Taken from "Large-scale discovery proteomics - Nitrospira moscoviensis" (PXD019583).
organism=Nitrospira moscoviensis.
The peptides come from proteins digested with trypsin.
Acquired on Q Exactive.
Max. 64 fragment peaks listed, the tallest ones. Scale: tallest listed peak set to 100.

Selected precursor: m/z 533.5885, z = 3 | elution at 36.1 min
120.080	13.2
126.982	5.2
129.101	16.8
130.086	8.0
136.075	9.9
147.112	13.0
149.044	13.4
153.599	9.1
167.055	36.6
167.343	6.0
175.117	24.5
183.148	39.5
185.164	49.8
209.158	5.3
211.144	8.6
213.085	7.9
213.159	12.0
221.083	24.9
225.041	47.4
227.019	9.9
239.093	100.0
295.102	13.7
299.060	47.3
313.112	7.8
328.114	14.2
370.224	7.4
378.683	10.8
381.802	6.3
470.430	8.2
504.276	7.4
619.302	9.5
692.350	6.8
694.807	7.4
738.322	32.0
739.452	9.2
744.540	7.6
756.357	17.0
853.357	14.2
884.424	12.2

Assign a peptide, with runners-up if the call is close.
- PIENNFQHDELSR | firm, 99%

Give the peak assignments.
183.148 (a2+); 175.117 (y1+); 756.357 (y6+); 120.080 (imm F); 884.424 (y7+); 378.683 (y6++); 619.302 (y5+); 211.144 (b2+); 504.276 (y4+); 694.807 (y11++)

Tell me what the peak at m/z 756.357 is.
Assignment for m/z 756.357: y6+, i.e. the last 6 residues (HDELSR), charge 1+.